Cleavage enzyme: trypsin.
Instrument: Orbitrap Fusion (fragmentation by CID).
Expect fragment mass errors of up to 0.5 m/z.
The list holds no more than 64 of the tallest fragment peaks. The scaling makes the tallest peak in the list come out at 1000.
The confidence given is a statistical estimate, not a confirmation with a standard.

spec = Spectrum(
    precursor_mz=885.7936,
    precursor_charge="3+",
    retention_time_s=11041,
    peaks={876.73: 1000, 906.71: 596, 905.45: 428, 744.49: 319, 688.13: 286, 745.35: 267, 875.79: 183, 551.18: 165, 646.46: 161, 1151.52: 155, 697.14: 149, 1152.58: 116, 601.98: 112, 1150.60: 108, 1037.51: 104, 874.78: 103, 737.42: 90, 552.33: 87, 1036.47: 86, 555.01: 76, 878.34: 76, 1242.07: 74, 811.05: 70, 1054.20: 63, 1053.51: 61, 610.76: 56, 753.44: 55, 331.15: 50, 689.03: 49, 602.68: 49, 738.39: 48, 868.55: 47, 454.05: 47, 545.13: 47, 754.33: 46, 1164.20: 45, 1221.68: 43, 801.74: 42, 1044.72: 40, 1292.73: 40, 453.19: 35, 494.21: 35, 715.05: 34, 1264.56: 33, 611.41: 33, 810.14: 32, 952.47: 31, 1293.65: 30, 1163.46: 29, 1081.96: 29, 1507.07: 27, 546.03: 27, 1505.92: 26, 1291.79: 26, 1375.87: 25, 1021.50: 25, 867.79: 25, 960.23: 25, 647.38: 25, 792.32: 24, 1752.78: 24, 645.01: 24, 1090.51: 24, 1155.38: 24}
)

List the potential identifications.
[+229.1629]-LAAC[+57.0215]FIDSLATLNMPAWGYGVR, 99%

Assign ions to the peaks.
331.15: y3 | 494.21: y4 | 551.18: y5 | 646.46: b10 2+ | 688.13: b11-H2O 2+ | 697.14: b11 2+ | 737.42: y6 | 738.39: y6 M+1 | 744.49: b12-H2O 2+ | 753.44: b12 2+ | 792.32: b5 | 875.79: y16 2+ or b14 2+ | 905.45: y8 or b6 | 960.23: b16 2+ | 1036.47: y9 | 1150.60: y10 | 1291.79: b10 | 1505.92: b12 | 1507.07: b12 M+1

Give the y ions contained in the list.
y3, y4, y5, y6, y9 and y10.